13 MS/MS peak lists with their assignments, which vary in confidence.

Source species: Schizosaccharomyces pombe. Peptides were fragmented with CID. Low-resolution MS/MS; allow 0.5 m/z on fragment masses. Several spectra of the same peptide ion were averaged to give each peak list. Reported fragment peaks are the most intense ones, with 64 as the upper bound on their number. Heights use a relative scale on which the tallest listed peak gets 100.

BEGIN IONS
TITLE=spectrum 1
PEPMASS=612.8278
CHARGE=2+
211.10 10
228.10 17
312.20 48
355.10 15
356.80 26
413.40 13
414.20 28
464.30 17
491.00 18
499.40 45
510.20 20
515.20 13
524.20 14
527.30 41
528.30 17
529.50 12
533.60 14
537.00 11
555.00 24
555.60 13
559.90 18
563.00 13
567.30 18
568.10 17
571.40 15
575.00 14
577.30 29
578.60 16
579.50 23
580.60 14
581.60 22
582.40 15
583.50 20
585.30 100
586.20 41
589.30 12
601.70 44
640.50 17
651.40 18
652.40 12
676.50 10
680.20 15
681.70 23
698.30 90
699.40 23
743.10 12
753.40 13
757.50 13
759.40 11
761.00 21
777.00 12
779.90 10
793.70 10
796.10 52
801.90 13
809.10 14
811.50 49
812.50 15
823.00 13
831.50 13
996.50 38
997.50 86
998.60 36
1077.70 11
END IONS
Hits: {"VQWIIGTDHR": "confident, 99%"}
Molecular formula: C55H85N17O15 | Protein: Probable ADP-ribosylation factor-binding protein C1F3.05 (SPAC1F3.05, Q10410) | Species: Schizosaccharomyces pombe | Residues whose order the peaks leave open: V1-Q2, T7-D8, H9-R10
Fragment ions: 312.20 = y2, 528.30 = y4, 585.30 = y5, 698.30 = y6, 811.50 = y7, 997.50 = y8, 499.40 = y8^2, 228.10 = b2, 414.20 = b3, 527.30 = b4, 640.50 = b5, 567.30 = y5-18, 211.10 = b2-17, 510.20 = y4-18 or b4-17, 586.20 = y5+i, 699.40 = y6+i, 812.50 = y7+i, 998.60 = y8+i

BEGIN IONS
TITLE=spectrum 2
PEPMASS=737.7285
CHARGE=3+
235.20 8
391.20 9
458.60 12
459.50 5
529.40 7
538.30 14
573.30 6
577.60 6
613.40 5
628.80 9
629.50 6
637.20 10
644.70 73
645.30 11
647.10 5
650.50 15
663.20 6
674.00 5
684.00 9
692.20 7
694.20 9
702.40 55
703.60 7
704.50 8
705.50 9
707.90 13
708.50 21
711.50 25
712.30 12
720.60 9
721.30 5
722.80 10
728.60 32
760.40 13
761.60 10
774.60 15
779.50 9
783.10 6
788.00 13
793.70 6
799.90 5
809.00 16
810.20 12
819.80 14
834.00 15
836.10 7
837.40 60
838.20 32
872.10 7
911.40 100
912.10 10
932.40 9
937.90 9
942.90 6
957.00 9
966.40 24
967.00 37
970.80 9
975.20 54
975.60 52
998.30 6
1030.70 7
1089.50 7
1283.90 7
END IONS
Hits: {"YVQFGNVFNLLHAAVSYIR": "confident, 99%"}
Molecular formula: C105H155N27O26 | Protein: Cell wall alpha-1,3-glucan synthase ags1 (ags1, Q9USK8) | Species: Schizosaccharomyces pombe | Residues whose order the peaks leave open: Y1-V2, F4-G5, N6-V7, N9-H12, V15-R19
Fragment ions: 637.20 = y5, 708.50 = y6, 779.50 = y7, 628.80 = y11^2, 702.40 = y12^2, 809.00 = y14^2, 911.40 = y16^2, 975.20 = y17^2, 650.50 = y17^3, 391.20 = b3, 788.00 = b14^2, 692.20 = b6-17, 707.90 = b12-18^2, 872.10 = b16-18^2, 235.20 = a2, 538.30 = y4 or b4, 837.40 = y15^2 or b15^2

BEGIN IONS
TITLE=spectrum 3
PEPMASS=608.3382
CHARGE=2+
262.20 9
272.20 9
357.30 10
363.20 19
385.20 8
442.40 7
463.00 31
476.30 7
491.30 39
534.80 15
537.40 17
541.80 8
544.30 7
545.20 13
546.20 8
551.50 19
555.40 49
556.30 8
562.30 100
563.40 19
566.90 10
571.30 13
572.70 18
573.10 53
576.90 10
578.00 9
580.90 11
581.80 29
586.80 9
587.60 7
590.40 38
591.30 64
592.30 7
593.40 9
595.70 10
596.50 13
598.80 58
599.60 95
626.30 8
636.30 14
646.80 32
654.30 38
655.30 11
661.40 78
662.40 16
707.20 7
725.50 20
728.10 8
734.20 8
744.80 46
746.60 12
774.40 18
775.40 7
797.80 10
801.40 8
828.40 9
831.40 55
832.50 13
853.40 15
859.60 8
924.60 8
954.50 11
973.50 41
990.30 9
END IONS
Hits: {"VGDLGLVAQTSR": "confident, 99%"}
Molecular formula: C51H90N16O18 | Protein: DNA ligase 1 (cdc17, P12000) | Species: Schizosaccharomyces pombe | Residues whose order the peaks leave open: V1-D3, S11-R12
Fragment ions: 262.20 = y2, 363.20 = y3, 491.30 = y4, 562.30 = y5, 661.40 = y6, 774.40 = y7, 831.40 = y8, 272.20 = b3, 385.20 = b4, 442.40 = b5, 555.40 = b6, 654.30 = b7, 725.50 = b8, 853.40 = b9, 954.50 = b10, 544.30 = y5-18, 545.20 = y5-17, 537.40 = b6-18, 636.30 = b7-18, 357.30 = a4, 599.60 = precursor-18^2, 556.30 = b6+i, 563.40 = y5+i, 655.30 = b7+i, 662.40 = y6+i, 775.40 = y7+i, 832.50 = y8+i

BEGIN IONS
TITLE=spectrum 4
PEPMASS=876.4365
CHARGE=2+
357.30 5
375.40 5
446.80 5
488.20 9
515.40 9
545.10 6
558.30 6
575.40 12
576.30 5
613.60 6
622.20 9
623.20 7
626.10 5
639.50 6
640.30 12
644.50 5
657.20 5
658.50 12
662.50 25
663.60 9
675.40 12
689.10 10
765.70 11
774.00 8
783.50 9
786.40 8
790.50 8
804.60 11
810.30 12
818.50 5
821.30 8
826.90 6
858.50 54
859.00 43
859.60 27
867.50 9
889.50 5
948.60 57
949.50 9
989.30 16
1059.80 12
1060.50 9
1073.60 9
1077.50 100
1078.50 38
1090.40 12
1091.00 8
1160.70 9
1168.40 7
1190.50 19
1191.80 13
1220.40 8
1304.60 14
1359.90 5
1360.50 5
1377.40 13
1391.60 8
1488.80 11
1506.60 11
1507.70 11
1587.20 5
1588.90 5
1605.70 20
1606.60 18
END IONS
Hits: {"VSSSSNIEASQSSLEVK": "confident, 99%"}
Molecular formula: C71H122N20O31 | Protein: BSD domain-containing protein C22A12.14c (SPAC22A12.14c, O13905) | Species: Schizosaccharomyces pombe | Residues whose order the peaks leave open: A9-S10
Fragment ions: 375.40 = y3, 488.20 = y4, 575.40 = y5, 662.50 = y6, 790.50 = y7, 948.60 = y9, 1077.50 = y10, 1190.50 = y11, 1304.60 = y12, 1391.60 = y13, 783.50 = y15^2, 826.90 = y16^2, 675.40 = b7, 1090.40 = b11, 1377.40 = b14, 1506.60 = b15, 1605.70 = b16, 357.30 = y3-18, 558.30 = y5-17, 1060.50 = y10-17, 545.10 = b6-17, 657.20 = b7-18, 786.40 = b8-18, 1360.50 = b14-17, 867.50 = precursor-18^2, 576.30 = y5+i, 663.60 = y6+i, 949.50 = y9+i, 1078.50 = y10+i, 1507.70 = b15+i, 1606.60 = b16+i

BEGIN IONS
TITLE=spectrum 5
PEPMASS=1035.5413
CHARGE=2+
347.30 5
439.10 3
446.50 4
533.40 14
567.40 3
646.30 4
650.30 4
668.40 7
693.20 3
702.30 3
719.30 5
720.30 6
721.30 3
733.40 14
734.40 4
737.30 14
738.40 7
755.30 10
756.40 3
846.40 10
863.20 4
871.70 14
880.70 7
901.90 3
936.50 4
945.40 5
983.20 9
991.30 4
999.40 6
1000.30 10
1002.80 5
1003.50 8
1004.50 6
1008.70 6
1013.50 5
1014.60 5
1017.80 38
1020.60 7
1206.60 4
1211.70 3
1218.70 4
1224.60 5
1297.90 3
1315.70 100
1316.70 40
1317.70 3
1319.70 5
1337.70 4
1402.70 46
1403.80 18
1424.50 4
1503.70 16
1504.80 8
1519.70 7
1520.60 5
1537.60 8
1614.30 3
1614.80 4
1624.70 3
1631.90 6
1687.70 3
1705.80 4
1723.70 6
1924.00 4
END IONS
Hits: {"YFQQTSPGESVLSLSVSIK": "confident, 99%"}
Molecular formula: C93H148N22O31 | Protein: Dolichyl-diphosphooligosaccharide--protein glycosyltransferase subunit 1 (ost1, Q10176) | Species: Schizosaccharomyces pombe | Residues whose order the peaks leave open: Y1-F2, G8-V11, S17-I18
Fragment ions: 347.30 = y3, 446.50 = y4, 533.40 = y5, 646.30 = y6, 733.40 = y7, 846.40 = y8, 1218.70 = y12, 1315.70 = y13, 1402.70 = y14, 1503.70 = y15, 1631.90 = y16, 880.70 = y17^2, 439.10 = b3, 567.40 = b4, 668.40 = b5, 755.30 = b6, 1224.60 = b11, 1337.70 = b12, 1424.50 = b13, 1537.60 = b14, 1624.70 = b15, 1723.70 = b16, 1924.00 = b18, 1614.80 = y16-17, 871.70 = y17-18^2, 650.30 = b5-18, 737.30 = b6-18, 1020.60 = b9-18, 1206.60 = b11-18, 1319.70 = b12-18, 1519.70 = b14-18, 1705.80 = b16-18, 734.40 = y7+i, 756.40 = b6+i, 1316.70 = y13+i, 1403.80 = y14+i, 1504.80 = y15+i

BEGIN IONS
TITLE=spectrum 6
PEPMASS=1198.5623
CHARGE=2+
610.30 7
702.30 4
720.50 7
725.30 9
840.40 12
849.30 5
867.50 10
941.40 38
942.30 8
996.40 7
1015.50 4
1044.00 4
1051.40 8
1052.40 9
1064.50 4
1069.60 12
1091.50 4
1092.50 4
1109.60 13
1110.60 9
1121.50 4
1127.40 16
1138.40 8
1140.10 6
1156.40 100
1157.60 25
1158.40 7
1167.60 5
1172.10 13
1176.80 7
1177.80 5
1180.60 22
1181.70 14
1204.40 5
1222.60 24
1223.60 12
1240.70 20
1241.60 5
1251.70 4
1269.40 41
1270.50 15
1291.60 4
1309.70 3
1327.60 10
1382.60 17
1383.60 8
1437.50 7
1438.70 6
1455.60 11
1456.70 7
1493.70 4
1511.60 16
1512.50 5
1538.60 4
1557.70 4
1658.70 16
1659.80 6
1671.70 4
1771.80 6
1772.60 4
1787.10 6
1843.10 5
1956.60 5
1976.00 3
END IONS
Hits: {"TGTFM[Oxidation]ALFEILSQTDDSTSTSK": "confident, 99%"}
Molecular formula: C102H162N24O40S | Protein: Tyrosine-protein phosphatase 3 (pyp3, P32587) | Species: Schizosaccharomyces pombe | Residues whose order the peaks leave open: T1-A6, S17-K22
Fragment ions: 610.30 = y6, 725.30 = y7, 840.40 = y8, 941.40 = y9, 1069.60 = y10, 1156.40 = y11, 1269.40 = y12, 1382.60 = y13, 1511.60 = y14, 1658.70 = y15, 1771.80 = y16, 1127.40 = b10, 1240.70 = b11, 1327.60 = b12, 1455.60 = b13, 1671.70 = b15, 1051.40 = y10-18, 1052.40 = y10-17, 1138.40 = y11-18, 1251.70 = y12-18, 1493.70 = y14-18, 867.50 = b8-18, 996.40 = b9-18, 1109.60 = b10-18, 1222.60 = b11-18, 1309.70 = b12-18, 1437.50 = b13-18, 1538.60 = b14-18, 942.30 = y9+i, 1110.60 = b10-18+i, 1157.60 = y11+i, 1223.60 = b11-18+i, 1241.60 = b11+i, 1270.50 = y12+i, 1383.60 = y13+i, 1456.70 = b13+i, 1512.50 = y14+i, 1659.80 = y15+i

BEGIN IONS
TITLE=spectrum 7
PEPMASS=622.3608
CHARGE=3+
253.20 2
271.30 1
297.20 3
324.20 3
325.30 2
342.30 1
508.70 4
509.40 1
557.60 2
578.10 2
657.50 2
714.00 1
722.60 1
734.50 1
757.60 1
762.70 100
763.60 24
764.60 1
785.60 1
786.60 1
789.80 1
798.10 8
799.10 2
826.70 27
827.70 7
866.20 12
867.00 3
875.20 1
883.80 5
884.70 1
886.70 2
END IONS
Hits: {"VNGAPLSLVQPEILRMK": "confident, 99%"}
Molecular formula: C83H145N23O23S | Residues whose order the peaks leave open: P5-L6, S7-Q10, P11-K17
Fragment ions: 886.70 = y7, 657.50 = y11^2, 762.70 = y13^2, 798.10 = y14^2, 826.70 = y15^2, 883.80 = y16^2, 324.20 = b4-18

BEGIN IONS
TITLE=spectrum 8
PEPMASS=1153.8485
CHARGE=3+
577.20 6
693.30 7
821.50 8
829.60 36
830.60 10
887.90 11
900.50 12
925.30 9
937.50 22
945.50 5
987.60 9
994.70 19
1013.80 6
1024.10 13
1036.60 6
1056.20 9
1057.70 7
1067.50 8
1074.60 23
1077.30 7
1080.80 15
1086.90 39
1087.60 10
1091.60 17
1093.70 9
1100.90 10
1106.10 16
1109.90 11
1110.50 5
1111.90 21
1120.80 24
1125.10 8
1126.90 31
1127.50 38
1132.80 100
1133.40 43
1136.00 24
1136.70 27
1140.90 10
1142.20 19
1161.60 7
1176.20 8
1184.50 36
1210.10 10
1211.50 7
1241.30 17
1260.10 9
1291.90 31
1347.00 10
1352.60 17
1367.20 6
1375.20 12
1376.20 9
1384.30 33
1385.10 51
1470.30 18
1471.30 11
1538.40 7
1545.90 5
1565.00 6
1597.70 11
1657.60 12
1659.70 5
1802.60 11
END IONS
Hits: {"TTGNM[Oxidation]GDGQTLSM[Oxidation]M[Oxidation]ITDSSGNTHSSIQNVLGEK": "fairly confident, 90%"}
Molecular formula: C136H227N41O58S3 | Protein: Endoplasmic reticulum vesicle protein 25 (erv25, O13946) | Species: Schizosaccharomyces pombe | Residues whose order the peaks leave open: G3-M5, G6-D7, G8-Q9, M13-I15, T16-D17, S19-T22, H23-S24, I26-K33
Fragment ions: 900.50 = y8, 987.60 = y9, 1211.50 = y11, 829.60 = y16^2, 937.50 = y18^2, 1140.90 = y21^2, 1184.50 = y22^2, 1241.30 = y23^2, 1291.90 = y24^2, 1384.30 = y26^2, 1470.30 = y28^2, 1086.90 = y31^3, 693.30 = b7, 1802.60 = b17, 945.50 = b18^2, 1125.10 = b22^2, 1057.70 = y10-17, 1375.20 = y26-18^2, 1161.60 = b12-18, 1067.50 = y20^2 or y30^3, 1074.60 = y10 or b21^2, 1657.60 = b32^2 or y16

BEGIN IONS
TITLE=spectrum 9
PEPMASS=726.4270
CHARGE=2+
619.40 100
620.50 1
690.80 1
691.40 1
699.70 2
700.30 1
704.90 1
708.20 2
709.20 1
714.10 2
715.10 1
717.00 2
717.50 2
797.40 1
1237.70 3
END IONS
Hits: {"TIPPELGLLTELR": "tentative, 60%"}
Fragment ions: 1237.70 = y11, 619.40 = y11^2

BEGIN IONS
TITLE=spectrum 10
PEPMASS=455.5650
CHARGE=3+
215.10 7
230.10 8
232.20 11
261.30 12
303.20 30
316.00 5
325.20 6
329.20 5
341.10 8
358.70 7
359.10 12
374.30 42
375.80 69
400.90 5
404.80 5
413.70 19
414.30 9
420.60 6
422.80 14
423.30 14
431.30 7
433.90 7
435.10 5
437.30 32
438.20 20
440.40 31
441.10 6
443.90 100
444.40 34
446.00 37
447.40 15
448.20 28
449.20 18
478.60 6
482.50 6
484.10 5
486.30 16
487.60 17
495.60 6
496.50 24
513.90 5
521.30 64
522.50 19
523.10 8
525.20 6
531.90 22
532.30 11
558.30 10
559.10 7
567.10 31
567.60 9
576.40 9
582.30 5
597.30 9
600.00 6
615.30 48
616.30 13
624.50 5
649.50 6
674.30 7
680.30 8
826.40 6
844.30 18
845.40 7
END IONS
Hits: {"VDSALETQFAAGR": "confident, 99%"}
Molecular formula: C58H93N17O21 | Residues whose order the peaks leave open: V1-L5, G12-R13
Fragment ions: 232.20 = y2, 303.20 = y3, 374.30 = y4, 521.30 = y5, 261.30 = y5^2, 649.50 = y6, 325.20 = y6^2, 375.80 = y7^2, 440.40 = y8^2, 486.30 = b5, 615.30 = b6, 358.70 = b7^2, 844.30 = b8, 422.80 = b8^2, 496.50 = b9^2, 531.90 = b10^2, 597.30 = b6-18, 826.40 = b8-18, 413.70 = b8-18^2, 558.30 = b11-18^2, 567.10 = b11^2 or y11-18^2, 616.30 = b6+i, 845.40 = b8+i

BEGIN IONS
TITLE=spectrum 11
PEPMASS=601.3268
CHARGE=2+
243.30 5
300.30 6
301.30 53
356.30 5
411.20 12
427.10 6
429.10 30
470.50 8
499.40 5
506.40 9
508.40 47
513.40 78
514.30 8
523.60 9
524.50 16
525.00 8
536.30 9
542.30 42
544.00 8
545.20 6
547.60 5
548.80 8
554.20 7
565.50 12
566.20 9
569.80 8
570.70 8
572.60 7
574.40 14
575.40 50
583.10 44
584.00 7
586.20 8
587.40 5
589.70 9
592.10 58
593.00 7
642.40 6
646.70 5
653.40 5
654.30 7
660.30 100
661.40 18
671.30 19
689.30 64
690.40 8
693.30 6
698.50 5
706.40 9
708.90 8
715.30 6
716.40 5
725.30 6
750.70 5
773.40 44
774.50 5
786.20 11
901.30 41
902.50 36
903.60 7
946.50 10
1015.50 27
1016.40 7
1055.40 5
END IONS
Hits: {"SVLEIFPDPGK": "confident, 99%"}
Molecular formula: C56H88N12O17 | Protein: Meiotically up-regulated gene 113 protein (mug113, Q10180) | Species: Schizosaccharomyces pombe | Residues whose order the peaks leave open: S1-V2, P9-G10
Fragment ions: 301.30 = y3, 513.40 = y5, 660.30 = y6, 773.40 = y7, 1015.50 = y9, 508.40 = y9^2, 300.30 = b3, 429.10 = b4, 542.30 = b5, 689.30 = b6, 786.20 = b7, 901.30 = b8, 1055.40 = b10, 642.40 = y6-18, 411.20 = b4-18, 671.30 = b6-18, 592.10 = precursor-18^2, 514.30 = y5+i, 661.40 = y6+i, 690.40 = b6+i, 774.50 = y7+i, 1016.40 = y9+i

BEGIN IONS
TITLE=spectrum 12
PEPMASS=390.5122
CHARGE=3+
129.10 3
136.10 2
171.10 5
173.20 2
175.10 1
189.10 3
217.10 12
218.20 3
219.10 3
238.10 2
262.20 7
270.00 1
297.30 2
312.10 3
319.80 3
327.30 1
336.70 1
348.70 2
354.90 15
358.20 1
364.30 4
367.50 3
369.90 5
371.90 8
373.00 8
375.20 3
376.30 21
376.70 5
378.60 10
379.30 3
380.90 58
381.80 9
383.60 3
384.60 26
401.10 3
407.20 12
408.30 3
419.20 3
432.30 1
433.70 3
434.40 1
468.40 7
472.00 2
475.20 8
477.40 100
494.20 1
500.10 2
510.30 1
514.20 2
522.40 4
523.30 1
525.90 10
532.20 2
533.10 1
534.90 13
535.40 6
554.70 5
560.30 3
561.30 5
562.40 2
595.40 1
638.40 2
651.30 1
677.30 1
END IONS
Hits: {"TDSDLYYHR": "confident, 99%"}
Molecular formula: C51H72N14O18 | Protein: Probable mitochondrial import receptor subunit tom70 (tom70, O14217) | Species: Schizosaccharomyces pombe | Residues whose order the peaks leave open: H8-R9
Fragment ions: 312.10 = y2, 475.20 = y3, 638.40 = y4, 319.80 = y4^2, 376.30 = y5^2, 433.70 = y6^2, 477.40 = y7^2, 534.90 = y8^2, 217.10 = b2, 419.20 = b4, 532.20 = b5, 525.90 = y8-18^2, 189.10 = a2, 384.60 = precursor-18^3, 136.10 = imm(Y)

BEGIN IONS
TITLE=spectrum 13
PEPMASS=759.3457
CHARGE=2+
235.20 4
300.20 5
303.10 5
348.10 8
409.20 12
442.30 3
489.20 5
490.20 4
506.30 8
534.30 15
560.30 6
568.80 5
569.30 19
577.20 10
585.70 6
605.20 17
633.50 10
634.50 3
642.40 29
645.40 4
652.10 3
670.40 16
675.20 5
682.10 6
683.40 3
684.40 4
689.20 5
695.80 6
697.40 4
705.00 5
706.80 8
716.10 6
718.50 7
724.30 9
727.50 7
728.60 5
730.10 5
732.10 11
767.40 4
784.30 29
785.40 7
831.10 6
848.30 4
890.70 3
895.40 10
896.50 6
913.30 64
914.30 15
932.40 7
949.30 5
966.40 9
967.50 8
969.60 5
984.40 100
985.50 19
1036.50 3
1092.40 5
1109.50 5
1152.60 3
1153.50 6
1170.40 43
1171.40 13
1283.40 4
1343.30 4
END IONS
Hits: {"YALWAENTC[Carbamidomethyl]SFR": "confident, 99%"}
Molecular formula: C68H96N18O20S | Protein: V-type proton ATPase subunit H (vma13, O14265) | Species: Schizosaccharomyces pombe | Residues whose order the peaks leave open: Y1-A2, S10-R12
Fragment ions: 409.20 = y3, 569.30 = y4, 670.40 = y5, 784.30 = y6, 913.30 = y7, 984.40 = y8, 1170.40 = y9, 585.70 = y9^2, 642.40 = y10^2, 235.20 = b2, 348.10 = b3, 534.30 = b4, 605.20 = b5, 848.30 = b7, 949.30 = b8, 1109.50 = b9, 767.40 = y6-17, 895.40 = y7-18, 966.40 = y8-18, 1152.60 = y9-18, 1153.50 = y9-17, 633.50 = y10-18^2, 932.40 = b8-17, 1092.40 = b9-17, 506.30 = a4, 577.20 = a5, 785.40 = y6+i, 896.50 = y7-18+i, 914.30 = y7+i, 985.50 = y8+i, 1171.40 = y9+i